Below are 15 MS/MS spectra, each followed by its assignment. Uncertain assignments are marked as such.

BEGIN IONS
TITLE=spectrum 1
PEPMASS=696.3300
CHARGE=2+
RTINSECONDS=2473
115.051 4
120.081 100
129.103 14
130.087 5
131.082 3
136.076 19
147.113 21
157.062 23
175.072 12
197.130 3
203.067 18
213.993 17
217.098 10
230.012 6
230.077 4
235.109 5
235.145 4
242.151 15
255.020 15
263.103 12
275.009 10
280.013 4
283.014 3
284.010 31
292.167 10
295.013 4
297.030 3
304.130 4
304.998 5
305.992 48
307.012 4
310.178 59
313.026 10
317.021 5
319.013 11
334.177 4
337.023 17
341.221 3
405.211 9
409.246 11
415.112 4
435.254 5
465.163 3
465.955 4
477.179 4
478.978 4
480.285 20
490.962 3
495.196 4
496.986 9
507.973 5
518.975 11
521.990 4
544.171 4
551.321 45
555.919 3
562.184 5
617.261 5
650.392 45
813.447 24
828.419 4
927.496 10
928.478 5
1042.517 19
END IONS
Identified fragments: 147.113 -> y1 +K, 310.178 -> y2 +Y, 409.246 -> y3 +V, 480.285 -> y4 +A, 551.321 -> y5 +A, 650.392 -> y6 +V, 813.447 -> y7 +Y, 927.496 -> y8 +N, 1042.517 -> y9 +N(+0.98), 203.067 -> b2 +SD, 465.163 -> b4 +FN(+0.98), 129.103 -> y1-H2O, 130.087 -> y1-NH3, 292.167 -> y2-H2O, 562.184 -> b5-NH3, 175.072 -> a2, 230.077 -> internal N(+0.98)N, 235.109 -> internal DF-CO, 242.151 -> internal VAA, 263.103 -> internal DF, 334.177 -> internal YVA, 341.221 -> internal VAAV, 120.081 -> imm(F), 136.076 -> imm(Y)
Match: SDFN(+0.98)NYVAAVYK - 0.90; else SDFNN(+0.98)YVAAVYK - 0.05
Modified residues: deamidation on N4
Formula: C64H90N14O21
Error: +3.6 ppm
Observed mass: 1390.645 Da
Residues the ladder does not order: S1-D2

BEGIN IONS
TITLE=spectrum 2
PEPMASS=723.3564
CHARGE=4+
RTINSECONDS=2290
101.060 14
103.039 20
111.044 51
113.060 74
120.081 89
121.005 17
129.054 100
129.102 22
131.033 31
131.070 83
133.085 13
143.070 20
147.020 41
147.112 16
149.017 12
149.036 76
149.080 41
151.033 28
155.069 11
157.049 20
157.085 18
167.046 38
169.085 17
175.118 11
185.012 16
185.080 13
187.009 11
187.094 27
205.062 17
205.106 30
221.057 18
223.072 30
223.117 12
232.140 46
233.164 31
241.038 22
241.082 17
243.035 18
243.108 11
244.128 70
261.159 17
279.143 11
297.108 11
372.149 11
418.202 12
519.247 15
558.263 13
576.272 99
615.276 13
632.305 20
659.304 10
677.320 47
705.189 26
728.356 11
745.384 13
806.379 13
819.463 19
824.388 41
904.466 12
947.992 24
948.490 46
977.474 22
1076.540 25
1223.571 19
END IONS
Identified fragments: 175.118 -> y1 +R, 232.140 -> y2 +G, 418.202 -> y4 +AD, 519.247 -> y5 +T, 576.272 -> y6 +G, 677.320 -> y7 +T, 824.388 -> y8 +F, 261.159 -> b2 +LF, 632.305 -> b5 +ENQ, 745.384 -> b6 +L, 558.263 -> y6-H2O, 659.304 -> y7-H2O, 806.379 -> y8-H2O, 615.276 -> b5-NH3, 728.356 -> b6-NH3, 233.164 -> a2, 372.149 -> internal ENQ, 120.081 -> imm(F)
Match: LFENQLVGPESIAHIGDVM(+15.99)FTGTADGR - 0.90
Modified residues: oxidation on M19
Formula: C126H196N34O42S
Error: -0.1 ppm
Observed mass: 2889.396 Da
Residues the ladder does not order: L1-F2, E3-Q5, V7-M19, A24-D25

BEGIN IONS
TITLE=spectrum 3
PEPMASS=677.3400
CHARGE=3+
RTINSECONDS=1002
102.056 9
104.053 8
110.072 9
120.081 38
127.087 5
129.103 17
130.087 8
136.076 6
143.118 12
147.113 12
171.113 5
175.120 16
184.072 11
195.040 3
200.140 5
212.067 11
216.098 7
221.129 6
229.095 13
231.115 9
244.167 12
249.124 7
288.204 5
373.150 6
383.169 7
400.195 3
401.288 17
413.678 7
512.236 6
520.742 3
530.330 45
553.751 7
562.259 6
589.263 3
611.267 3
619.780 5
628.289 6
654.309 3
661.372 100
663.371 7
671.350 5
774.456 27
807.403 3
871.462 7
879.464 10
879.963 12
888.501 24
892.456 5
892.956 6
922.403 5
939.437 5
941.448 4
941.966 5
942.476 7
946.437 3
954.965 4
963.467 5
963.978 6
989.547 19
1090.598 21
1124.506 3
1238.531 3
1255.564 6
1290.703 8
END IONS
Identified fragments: 175.120 -> y1 +R, 288.204 -> y2 +L, 401.288 -> y3 +I, 530.330 -> y4 +E, 661.372 -> y5 +M, 774.456 -> y6 +I, 888.501 -> y7 +N, 989.547 -> y8 +T, 1090.598 -> y9 +T, 1290.703 -> y11 +SL, 879.464 -> y15++, 400.195 -> b3 +(+43.01)-NNK, 413.678 -> b7++, 939.437 -> b8 +L, 520.742 -> b9++ +T, 1255.564 -> b11 +TN, 628.289 -> b11++, 383.169 -> b3-NH3, 922.403 -> b8-NH3, 1124.506 -> b10-NH3, 562.259 -> b10-H2O++, 1238.531 -> b11-NH3, 619.780 -> b11-NH3++, 216.098 -> internal TN, 102.056 -> imm(E), 104.053 -> imm(M), 110.072 -> imm(H), 879.963 -> y15++ M+1
Match: (+43.01)-NNKDSHSLTTNIMEILR picked at isotope +1 - 0.90
Modified residues: carbamylation on the N-terminus
Formula: C83H141N27O30S
Observed mass: 2028.998 Da (M+1 peak)
Residues the ladder does not order: N1-N2, D4-H6

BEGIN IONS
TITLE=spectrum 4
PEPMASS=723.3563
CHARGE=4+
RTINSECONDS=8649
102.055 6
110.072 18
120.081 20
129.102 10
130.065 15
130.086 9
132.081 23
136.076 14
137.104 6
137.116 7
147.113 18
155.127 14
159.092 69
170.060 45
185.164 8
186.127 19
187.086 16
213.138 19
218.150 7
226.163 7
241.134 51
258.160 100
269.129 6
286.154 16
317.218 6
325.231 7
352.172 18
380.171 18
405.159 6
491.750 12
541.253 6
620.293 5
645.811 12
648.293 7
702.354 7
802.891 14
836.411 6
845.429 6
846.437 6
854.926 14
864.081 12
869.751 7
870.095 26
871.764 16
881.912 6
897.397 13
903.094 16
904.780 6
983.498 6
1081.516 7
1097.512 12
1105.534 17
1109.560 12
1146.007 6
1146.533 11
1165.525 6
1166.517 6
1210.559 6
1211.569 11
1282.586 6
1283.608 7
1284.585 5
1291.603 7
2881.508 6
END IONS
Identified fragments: 147.113 -> y1 +K, 218.150 -> y2 +A, 317.218 -> y3 +V, 845.429 -> y8, 491.750 -> y9++ +H, 1097.512 -> y10 +N(+0.98), 1282.586 -> y12 +GQ, 854.926 -> y16++, 286.154 -> b2 +WV, 129.102 -> y1-H2O, 130.086 -> y1-NH3, 648.293 -> b6-NH3, 1165.525 -> b10-NH3, 258.160 -> a2, 405.159 -> internal PC(+57.02)F, 102.055 -> imm(E), 110.072 -> imm(H), 120.081 -> imm(F), 159.092 -> imm(W)
Match: WVGGQHPC(+57.02)FIIAEIGQN(+0.98)HQGDLDVAK - 0.85
Modified residues: carbamidomethylation on C8 and deamidation on N17
Formula: C128H192N36O39S
Error: +3.2 ppm
Observed mass: 2889.396 Da
Residues the ladder does not order: W1-V2, G3-I10, I11-I14, G15-Q16, Q19-D23

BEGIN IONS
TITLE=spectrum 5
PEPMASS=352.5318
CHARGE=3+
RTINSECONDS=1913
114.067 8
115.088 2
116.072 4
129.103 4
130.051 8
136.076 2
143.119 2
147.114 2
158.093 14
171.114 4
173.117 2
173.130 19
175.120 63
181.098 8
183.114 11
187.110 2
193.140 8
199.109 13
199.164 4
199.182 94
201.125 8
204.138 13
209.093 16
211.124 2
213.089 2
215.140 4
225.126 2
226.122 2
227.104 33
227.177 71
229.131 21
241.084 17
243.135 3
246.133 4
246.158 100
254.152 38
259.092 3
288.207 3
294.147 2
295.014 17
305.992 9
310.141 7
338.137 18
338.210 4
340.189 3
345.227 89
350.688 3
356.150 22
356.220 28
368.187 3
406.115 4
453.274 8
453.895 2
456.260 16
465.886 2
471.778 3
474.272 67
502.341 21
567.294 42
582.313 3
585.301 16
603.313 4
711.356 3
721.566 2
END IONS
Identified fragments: 175.120 -> y1 +R, 246.158 -> y2 +A, 345.227 -> y3 +V, 173.117 -> y3++, 474.272 -> y4 +E, 603.313 -> y5 +E, 350.688 -> y6++ +P, 227.177 -> b2 +LI, 356.220 -> b3 +E, 453.274 -> b4 +P, 582.313 -> b5 +E, 711.356 -> b6 +E, 158.093 -> y1-NH3, 229.131 -> y2-NH3, 456.260 -> y4-H2O, 585.301 -> y5-H2O, 338.210 -> b3-H2O, 199.182 -> a2, 143.119 -> internal VA-CO, 171.114 -> internal VA, 199.109 -> internal EP-CO, 209.093 -> internal EP-H2O, 215.140 -> internal IE-CO, 225.126 -> internal IE-H2O, 227.104 -> internal EP, 241.084 -> internal EE-H2O, 243.135 -> internal IE, 259.092 -> internal EE, 338.137 -> internal EPE-H2O, 340.189 -> internal IEP, 356.150 -> internal EPE
Match: LIEPEEVAR - 0.99
Modified residues: none
Formula: C46H78N12O16
Error: +7.3 ppm
Observed mass: 1054.574 Da
Residues the ladder does not order: none

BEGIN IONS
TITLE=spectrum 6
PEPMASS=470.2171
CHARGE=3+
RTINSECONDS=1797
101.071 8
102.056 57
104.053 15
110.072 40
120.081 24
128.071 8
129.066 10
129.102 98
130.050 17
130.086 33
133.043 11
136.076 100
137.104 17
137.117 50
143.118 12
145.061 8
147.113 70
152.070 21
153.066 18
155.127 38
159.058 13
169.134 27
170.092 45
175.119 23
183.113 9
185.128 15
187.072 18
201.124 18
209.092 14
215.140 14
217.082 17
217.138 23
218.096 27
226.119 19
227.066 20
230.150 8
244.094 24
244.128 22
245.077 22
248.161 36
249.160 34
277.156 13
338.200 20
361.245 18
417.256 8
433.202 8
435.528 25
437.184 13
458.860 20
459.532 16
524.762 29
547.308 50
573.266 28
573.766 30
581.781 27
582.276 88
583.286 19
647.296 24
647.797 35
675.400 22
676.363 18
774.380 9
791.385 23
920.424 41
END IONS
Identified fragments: 147.113 -> y1 +K, 248.161 -> y2 +T, 361.245 -> y3 +I, 547.308 -> y5 +GE, 791.385 -> y7 +DE, 920.424 -> y8 +E, 524.762 -> y9++ +K, 582.276 -> y10++ +N(+0.98), 647.797 -> y11++ +M, 129.102 -> y1-H2O, 130.086 -> y1-NH3, 230.150 -> y2-H2O, 573.266 -> y10-H2O++, 573.766 -> y10-NH3++, 218.096 -> a2, 102.056 -> imm(E), 104.053 -> imm(M)
Match: NMN(+0.98)KEDEGEITK - 0.90; else N(+0.98)MNKEDEGEITK - 0.10
Modified residues: deamidation on N3
Formula: C56H93N15O25S
Error: +7.6 ppm
Observed mass: 1407.629 Da
Residues the ladder does not order: D6-E7, G8-E9

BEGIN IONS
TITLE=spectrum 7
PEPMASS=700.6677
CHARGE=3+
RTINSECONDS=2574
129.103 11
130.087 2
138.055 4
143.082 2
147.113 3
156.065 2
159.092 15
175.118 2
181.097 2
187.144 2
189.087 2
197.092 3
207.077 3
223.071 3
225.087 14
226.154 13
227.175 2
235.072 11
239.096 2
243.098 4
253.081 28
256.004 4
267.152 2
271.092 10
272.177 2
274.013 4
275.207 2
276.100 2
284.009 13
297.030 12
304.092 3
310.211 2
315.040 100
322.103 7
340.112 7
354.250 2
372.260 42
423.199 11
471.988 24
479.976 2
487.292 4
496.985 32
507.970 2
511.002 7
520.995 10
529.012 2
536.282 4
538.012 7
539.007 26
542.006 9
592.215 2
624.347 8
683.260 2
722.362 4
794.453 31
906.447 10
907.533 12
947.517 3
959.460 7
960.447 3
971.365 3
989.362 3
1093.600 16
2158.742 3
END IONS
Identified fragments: 147.113 -> y1 +K, 275.207 -> y2 +K, 372.260 -> y3 +P, 487.292 -> y4 +D, 624.347 -> y5 +H, 794.453 -> y7 +GL, 907.533 -> y8 +I, 129.103 -> y1-H2O, 130.087 -> y1-NH3, 354.250 -> y3-H2O, 423.199 -> internal GLHD, 159.092 -> imm(W)
Match: (+42.01)-ESGTDDFNVWIGLHDPKK - 0.90
Modified residues: acetylation on the N-terminus
Formula: C94H138N24O31
Error: -7.0 ppm
Observed mass: 2098.981 Da
Residues the ladder does not order: E1-W10, G12-L13

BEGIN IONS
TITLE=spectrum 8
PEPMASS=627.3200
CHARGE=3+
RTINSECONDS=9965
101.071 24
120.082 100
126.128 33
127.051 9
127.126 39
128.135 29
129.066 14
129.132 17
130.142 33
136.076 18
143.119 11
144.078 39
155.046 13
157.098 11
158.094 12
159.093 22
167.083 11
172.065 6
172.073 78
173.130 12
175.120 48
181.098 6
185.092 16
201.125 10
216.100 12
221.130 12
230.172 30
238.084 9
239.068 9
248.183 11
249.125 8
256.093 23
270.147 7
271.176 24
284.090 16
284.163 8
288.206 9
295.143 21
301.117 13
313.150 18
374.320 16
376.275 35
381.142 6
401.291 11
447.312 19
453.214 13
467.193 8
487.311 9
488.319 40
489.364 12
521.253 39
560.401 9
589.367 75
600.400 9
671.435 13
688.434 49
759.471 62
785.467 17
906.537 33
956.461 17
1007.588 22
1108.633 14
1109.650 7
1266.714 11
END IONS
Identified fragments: 175.120 -> y1 +R, 288.206 -> y2 +L, 401.291 -> y3 +I, 488.319 -> y4 +S, 589.367 -> y5 +T, 688.434 -> y6 +V, 759.471 -> y7 +A, 906.537 -> y8 +F, 1007.588 -> y9 +T, 1108.633 -> y10 +T, 1266.714 -> y12 +GT, 172.073 -> b1 +(+43.01)-Q, 301.117 -> b2 +E, 158.094 -> y1-NH3, 271.176 -> y2-NH3, 284.090 -> b2-NH3, 381.142 -> b3-NH3, 467.193 -> b4-H2O, 144.078 -> a1, 157.098 -> internal PS-CO, 167.083 -> internal PS-H2O, 173.130 -> internal VT-CO, 185.092 -> internal PS, 201.125 -> internal VT, 221.130 -> internal TF-CO, 249.125 -> internal TF, 101.071 -> imm(Q), 120.082 -> imm(F)
Match: (+43.01)-QEPSQ(+0.98)GTTTFAVTSILR - 0.60; else (+43.01)-QEPSQGTTTFAVTSILR picked at isotope +1 - 0.35
Observed mass: 1878.938 Da

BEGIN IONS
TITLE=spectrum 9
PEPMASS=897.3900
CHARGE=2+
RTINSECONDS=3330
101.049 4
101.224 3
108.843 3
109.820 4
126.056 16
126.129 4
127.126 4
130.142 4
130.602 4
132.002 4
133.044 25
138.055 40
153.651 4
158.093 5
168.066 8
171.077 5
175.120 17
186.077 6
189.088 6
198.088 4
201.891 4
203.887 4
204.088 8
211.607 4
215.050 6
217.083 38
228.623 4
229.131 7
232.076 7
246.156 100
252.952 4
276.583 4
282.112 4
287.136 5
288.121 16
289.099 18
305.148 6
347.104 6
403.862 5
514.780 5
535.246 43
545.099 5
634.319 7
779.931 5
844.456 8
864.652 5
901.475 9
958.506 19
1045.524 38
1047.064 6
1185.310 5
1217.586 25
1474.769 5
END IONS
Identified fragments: 175.120 -> y1 +R, 246.156 -> y2 +A, 535.246 -> y5 +SSD, 634.319 -> y6 +V, 844.456 -> y8 +PL, 901.475 -> y9 +G, 958.506 -> y10 +G, 1045.524 -> y11 +S, 1217.586 -> y13 +GD, 217.083 -> b2 +TD, 288.121 -> b3 +A, 158.093 -> y1-NH3, 229.131 -> y2-NH3, 189.088 -> a2, 232.076 -> internal AC(+57.02), 289.099 -> internal C(+57.02)Q, 347.104 -> internal DAC(+57.02), 133.044 -> imm(C(cam))
Match: TDAC(+57.02)QGDSGGPLVSSDAR picked at isotope +1 - 0.85; else TDAC(+57.02)Q(+0.98)GDSGGPLVSSDAR - 0.05
Modified residues: carbamidomethylation on C4
Formula: C69H113N23O31S
Observed mass: 1792.765 Da (M+1 peak)
Residues the ladder does not order: T1-D2, C4-Q5, G6-D7, P11-L12, S14-D16

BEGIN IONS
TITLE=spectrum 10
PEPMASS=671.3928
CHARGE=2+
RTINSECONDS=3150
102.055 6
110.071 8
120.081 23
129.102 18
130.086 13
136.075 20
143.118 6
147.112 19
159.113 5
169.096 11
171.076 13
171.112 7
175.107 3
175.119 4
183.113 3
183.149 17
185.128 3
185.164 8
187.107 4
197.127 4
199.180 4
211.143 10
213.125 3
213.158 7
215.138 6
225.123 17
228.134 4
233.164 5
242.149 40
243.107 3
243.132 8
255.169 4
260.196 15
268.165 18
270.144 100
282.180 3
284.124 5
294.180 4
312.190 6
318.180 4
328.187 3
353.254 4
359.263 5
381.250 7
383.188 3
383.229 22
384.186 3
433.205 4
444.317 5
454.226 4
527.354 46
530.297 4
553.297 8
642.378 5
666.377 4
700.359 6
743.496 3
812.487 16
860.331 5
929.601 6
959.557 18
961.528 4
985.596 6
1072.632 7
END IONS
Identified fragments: 147.112 -> y1 +K, 260.196 -> y2 +I, 359.263 -> y3 +V, 527.354 -> y5 +PA, 642.378 -> y6 +D, 812.487 -> y8 +GL, 959.557 -> y9 +F, 1072.632 -> y10 +L, 171.076 -> b2 +(+42.01)-GA, 270.144 -> b3 +V, 383.229 -> b4 +L, 530.297 -> b5 +F, 129.102 -> y1-H2O, 130.086 -> y1-NH3, 242.149 -> a3, 143.118 -> internal AV-CO, 169.096 -> internal PA, 171.112 -> internal AV, 185.164 -> internal VL-CO, 213.158 -> internal VL, 268.165 -> internal PAV, 284.124 -> internal DPA, 318.180 -> internal LFG, 381.250 -> internal PAVI, 383.188 -> internal GLDP, 433.205 -> internal FGLD, 120.081 -> imm(F)
Match: (+42.01)-GAVLFGLDPAVIK - 0.99
Modified residues: acetylation on the N-terminus
Formula: C64H104N14O17
Error: +0.5 ppm
Observed mass: 1340.771 Da
Residues the ladder does not order: G1-A2, G6-L7, P9-A10

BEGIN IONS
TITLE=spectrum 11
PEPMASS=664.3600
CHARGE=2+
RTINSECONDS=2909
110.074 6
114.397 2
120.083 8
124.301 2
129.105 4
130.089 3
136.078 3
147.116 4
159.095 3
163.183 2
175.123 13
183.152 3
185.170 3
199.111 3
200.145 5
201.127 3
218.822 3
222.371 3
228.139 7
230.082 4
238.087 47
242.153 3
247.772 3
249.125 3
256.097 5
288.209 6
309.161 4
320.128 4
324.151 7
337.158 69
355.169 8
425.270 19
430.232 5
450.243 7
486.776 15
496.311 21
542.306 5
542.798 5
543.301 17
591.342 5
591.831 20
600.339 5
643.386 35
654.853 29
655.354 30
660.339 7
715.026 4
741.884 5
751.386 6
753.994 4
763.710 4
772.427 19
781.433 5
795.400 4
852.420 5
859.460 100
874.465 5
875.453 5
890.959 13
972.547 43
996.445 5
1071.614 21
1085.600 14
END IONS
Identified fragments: 175.123 -> y1 +R, 288.209 -> y2 +L, 425.270 -> y3 +H, 496.311 -> y4 +A, 643.386 -> y5 +F, 772.427 -> y6 +E, 859.460 -> y7 +S, 430.232 -> y7++, 972.547 -> y8 +I, 486.776 -> y8++, 1071.614 -> y9 +V, 600.339 -> y10++ +Q, 591.342 -> y10-H2O++, 591.831 -> y10-NH3++, 110.074 -> imm(H), 120.083 -> imm(F)
Match: QQVISEFAHLR - 0.99
Modified residues: none
Formula: C59H94N18O17
Error: +0.8 ppm
Observed mass: 1326.705 Da
Residues the ladder does not order: none

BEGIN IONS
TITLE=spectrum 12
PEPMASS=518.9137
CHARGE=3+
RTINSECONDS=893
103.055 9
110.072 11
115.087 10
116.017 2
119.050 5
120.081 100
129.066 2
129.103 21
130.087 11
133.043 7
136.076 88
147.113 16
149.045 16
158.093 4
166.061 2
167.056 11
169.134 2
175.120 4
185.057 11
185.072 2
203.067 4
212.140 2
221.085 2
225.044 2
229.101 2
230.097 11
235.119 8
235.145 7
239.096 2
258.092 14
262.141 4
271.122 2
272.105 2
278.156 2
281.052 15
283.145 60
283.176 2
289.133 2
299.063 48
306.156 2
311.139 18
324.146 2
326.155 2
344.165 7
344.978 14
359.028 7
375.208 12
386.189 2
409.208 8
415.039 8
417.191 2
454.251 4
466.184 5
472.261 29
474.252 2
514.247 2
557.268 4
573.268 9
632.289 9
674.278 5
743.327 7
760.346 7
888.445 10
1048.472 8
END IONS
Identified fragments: 147.113 -> y1 +K, 278.156 -> y2 +M, 375.208 -> y3 +P, 472.261 -> y4 +P, 632.289 -> y5 +C(+57.02), 760.346 -> y6 +Q, 888.445 -> y7 +K, 1048.472 -> y8 +C(+57.02), 573.268 -> y9++ +P, 311.139 -> b2 +FY, 129.103 -> y1-H2O, 130.087 -> y1-NH3, 454.251 -> y4-H2O, 743.327 -> y6-NH3, 283.145 -> a2, 229.101 -> internal PM, 230.097 -> internal PC(+57.02)-CO, 258.092 -> internal PC(+57.02), 289.133 -> internal C(+57.02)K, 326.155 -> internal PPM, 386.189 -> internal PC(+57.02)K, 417.191 -> internal C(+57.02)KQ, 514.247 -> internal PC(+57.02)KQ, 674.278 -> internal PC(+57.02)KQC(+57.02), 120.081 -> imm(F), 133.043 -> imm(C(cam)), 136.076 -> imm(Y)
Match: FYVPC(+57.02)KQC(+57.02)PPMK - 0.99
Modified residues: carbamidomethylation on C5 and carbamidomethylation on C8
Formula: C70H107N17O17S3
Error: -0.0 ppm
Observed mass: 1553.719 Da
Residues the ladder does not order: F1-Y2

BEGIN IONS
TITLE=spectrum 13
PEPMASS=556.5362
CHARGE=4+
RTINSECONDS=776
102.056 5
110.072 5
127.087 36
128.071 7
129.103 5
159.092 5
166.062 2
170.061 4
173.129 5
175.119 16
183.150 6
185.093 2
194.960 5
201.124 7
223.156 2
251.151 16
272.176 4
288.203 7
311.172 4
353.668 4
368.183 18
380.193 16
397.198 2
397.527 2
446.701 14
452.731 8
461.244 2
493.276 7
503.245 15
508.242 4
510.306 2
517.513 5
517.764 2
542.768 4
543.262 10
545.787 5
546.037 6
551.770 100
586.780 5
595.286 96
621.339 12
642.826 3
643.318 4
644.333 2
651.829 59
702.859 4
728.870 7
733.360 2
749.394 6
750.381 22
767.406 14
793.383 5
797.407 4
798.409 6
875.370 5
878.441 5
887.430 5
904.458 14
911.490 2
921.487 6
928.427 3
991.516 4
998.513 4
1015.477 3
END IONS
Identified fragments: 175.119 -> y1 +R, 353.668 -> y5++, 446.701 -> y7++ +GE, 503.245 -> y8++ +L, 551.770 -> y9++ +P, 368.183 -> y9+++, 595.286 -> y10++ +S, 397.198 -> y10+++, 651.829 -> y11++ +L, 251.151 -> b2 +LH, 380.193 -> b3 +E, 493.276 -> b4 +L, 621.339 -> b5 +Q, 311.172 -> b5++, 750.381 -> b6 +E, 921.487 -> b7 +K(+43.01), 461.244 -> b7++, 875.370 -> y7-NH3, 542.768 -> y9-H2O++, 543.262 -> y9-NH3++, 586.780 -> y10-NH3++, 642.826 -> y11-H2O++, 643.318 -> y11-NH3++, 728.870 -> y12-NH3++, 793.383 -> y13-NH3++, 733.360 -> b6-NH3, 904.458 -> b7-NH3, 452.731 -> b7-NH3++, 223.156 -> a2, 173.129 -> internal LS-CO, 185.093 -> internal SP, 201.124 -> internal LS, 102.056 -> imm(E), 110.072 -> imm(H)
Match: LHELQEK(+43.01)LSPLGEEMRDR - 0.95
Modified residues: carbamylation on K7
Formula: C93H155N29O32S
Error: +1.9 ppm
Observed mass: 2222.116 Da
Residues the ladder does not order: L1-H2, G12-E13, E14-D17

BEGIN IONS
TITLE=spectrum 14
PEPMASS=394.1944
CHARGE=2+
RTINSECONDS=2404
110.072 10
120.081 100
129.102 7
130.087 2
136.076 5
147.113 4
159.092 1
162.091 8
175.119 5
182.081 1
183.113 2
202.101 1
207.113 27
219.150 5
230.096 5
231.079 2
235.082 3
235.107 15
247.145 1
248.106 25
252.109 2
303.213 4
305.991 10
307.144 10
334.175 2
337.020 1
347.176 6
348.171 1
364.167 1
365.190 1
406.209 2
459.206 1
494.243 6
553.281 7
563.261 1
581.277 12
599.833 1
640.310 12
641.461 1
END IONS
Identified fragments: 147.113 -> y1 +K, 307.144 -> y2 +C(+57.02), 406.209 -> y3 +V, 553.281 -> y4 +F, 640.310 -> y5 +S, 235.107 -> b2 +FS, 129.102 -> y1-H2O, 130.087 -> y1-NH3, 364.167 -> b3-H2O, 207.113 -> a2, 219.150 -> internal FV-CO, 247.145 -> internal FV, 334.175 -> internal SFV, 120.081 -> imm(F)
Match: FSFVC(+57.02)K - 0.98
Modified residues: carbamidomethylation on C5
Formula: C37H54N8O9S
Error: +1.0 ppm
Observed mass: 786.374 Da
Residues the ladder does not order: none

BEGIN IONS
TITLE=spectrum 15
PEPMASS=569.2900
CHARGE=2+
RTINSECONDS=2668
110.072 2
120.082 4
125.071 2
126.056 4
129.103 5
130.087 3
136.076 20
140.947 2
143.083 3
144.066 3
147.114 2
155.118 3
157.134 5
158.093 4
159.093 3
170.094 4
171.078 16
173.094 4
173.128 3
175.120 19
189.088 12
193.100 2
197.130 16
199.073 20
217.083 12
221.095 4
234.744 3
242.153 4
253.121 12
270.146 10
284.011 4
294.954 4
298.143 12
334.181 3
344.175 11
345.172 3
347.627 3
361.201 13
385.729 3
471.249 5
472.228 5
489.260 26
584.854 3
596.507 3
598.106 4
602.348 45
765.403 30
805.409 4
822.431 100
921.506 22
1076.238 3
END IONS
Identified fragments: 175.120 -> y1 +R, 361.201 -> y2 +W, 489.260 -> y3 +Q, 602.348 -> y4 +L, 765.403 -> y5 +Y, 822.431 -> y6 +G, 921.506 -> y7 +V, 217.083 -> b2 +N(+0.98)T, 158.093 -> y1-NH3, 344.175 -> y2-NH3, 471.249 -> y3-H2O, 805.409 -> y6-NH3, 199.073 -> b2-H2O, 298.143 -> b3-H2O, 189.088 -> a2, 193.100 -> internal GY-CO, 221.095 -> internal GY, 242.153 -> internal LQ, 334.181 -> internal GYL, 136.076 -> imm(Y), 159.093 -> imm(W)
Match: N(+0.98)TVGYLQWR - 0.99
Modified residues: deamidation on N1
Formula: C52H76N14O15
Error: +3.5 ppm
Observed mass: 1136.565 Da
Residues the ladder does not order: N1-T2

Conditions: The sample was taken from Homo sapiens. The proteins were cleaved with trypsin. Tandem mass spectra were obtained by HCD.